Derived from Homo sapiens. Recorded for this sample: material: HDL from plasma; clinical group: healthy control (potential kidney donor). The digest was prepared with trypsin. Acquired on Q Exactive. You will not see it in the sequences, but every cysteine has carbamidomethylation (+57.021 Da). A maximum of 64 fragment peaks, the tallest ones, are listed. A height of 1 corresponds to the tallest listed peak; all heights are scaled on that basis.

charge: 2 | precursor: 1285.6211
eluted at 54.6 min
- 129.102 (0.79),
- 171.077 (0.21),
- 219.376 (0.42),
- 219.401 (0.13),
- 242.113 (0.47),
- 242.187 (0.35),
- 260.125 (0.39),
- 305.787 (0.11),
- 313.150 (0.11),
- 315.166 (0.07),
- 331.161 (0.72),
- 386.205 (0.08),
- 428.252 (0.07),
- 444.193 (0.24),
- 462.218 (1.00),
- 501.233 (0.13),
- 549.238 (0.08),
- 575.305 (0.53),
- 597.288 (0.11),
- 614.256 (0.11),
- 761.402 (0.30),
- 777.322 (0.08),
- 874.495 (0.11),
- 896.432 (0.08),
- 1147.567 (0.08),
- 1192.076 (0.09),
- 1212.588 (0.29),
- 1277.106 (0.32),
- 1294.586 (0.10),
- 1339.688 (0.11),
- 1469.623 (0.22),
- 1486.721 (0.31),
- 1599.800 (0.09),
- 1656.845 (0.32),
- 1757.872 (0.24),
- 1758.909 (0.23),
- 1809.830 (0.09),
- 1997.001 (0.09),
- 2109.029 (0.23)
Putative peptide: STAAMSTYTGIFTDQVLSVLKGEE plus a sodium ion in place of a proton (+21.982 Da), site not determined
Match confidence: high, 90%
Protein: Apolipoprotein C-II (APOC2, P02655)
Organism: Homo sapiens
Neutral mass: 2569.228 Da
Marked peaks:
  462.218 y4
  575.305 y5
  761.402 y7
  874.495 y8
  1339.688 y12
  1486.721 y13
  1599.800 y14
  1656.845 y15
  1757.872 y16
  260.125 b3
  331.161 b4
  549.238 b6
  1469.623 b14
  1809.830 b17
  2109.029 b20
  1147.567 b22^2
  171.077 b2-18
  242.113 b3-18
  313.150 b4-18
  444.193 b5-18
  1277.106 parent-17^2
  242.187 internal LK
  315.166 internal KGE
  428.252 internal QVLS